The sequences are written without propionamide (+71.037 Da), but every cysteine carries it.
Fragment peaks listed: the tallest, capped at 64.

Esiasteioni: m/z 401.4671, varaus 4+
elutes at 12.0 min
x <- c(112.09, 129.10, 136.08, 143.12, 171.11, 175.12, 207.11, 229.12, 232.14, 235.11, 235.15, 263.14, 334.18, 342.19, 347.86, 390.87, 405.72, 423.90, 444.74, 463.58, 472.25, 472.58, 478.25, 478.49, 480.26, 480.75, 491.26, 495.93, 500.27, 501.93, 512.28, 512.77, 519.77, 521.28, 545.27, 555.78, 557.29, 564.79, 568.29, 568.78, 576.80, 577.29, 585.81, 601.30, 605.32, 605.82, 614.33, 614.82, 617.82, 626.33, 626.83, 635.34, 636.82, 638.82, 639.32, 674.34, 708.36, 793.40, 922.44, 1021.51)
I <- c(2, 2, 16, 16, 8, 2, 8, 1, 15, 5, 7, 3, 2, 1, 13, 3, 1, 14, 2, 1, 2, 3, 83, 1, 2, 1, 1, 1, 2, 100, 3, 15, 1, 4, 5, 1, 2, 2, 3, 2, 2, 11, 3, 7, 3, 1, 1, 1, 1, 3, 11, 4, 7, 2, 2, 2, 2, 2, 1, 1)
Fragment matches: 175.12 y1 +R, 232.14 y2 +G, 545.27 y5 +PTD, 521.28 y9^2, 347.86 y9^3, 585.81 y10^2 +E, 390.87 y10^3, 635.34 y11^2 +V, 423.90 y11^3, 478.25 y12^3 +Y, 501.93 y13^3 +A, 171.11 b2 +VA, 334.18 b3 +Y, 342.19 y6-H2O^2, 512.28 y9-H2O^2, 512.77 y9-NH3^2, 576.80 y10-H2O^2, 577.29 y10-NH3^2, 626.33 y11-H2O^2, 626.83 y11-NH3^2, 708.36 y12-NH3^2, 143.12 a2, 207.11 int(AY-CO), 229.12 int(VE), 235.11 int(AY), 235.15 int(YV-CO), 263.14 int(YV), 112.09 immonium R-NH3, 136.08 immonium Y
Best candidate: VAYVEPSRRPTDGR [99%]
Formula: C68H111N23O22; Bonds covered: 8 of 13; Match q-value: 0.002; Observed mass: 1601.839 Da

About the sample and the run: Organism of origin: Desulfofundulus sp. TPOSR. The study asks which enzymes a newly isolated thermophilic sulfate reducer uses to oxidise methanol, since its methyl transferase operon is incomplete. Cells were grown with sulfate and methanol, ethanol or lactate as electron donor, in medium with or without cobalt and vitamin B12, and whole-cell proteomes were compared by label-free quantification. Recorded for this sample: strain: TPOSR (DSM 110707); genome: GCF_011393055.1; material: cells; treatment: lactate (20 mM) as electron donor; time: mid-exponential phase. The sample was digested using trypsin. Which instrument and fragmentation? Orbitrap Exploris 480 and HCD.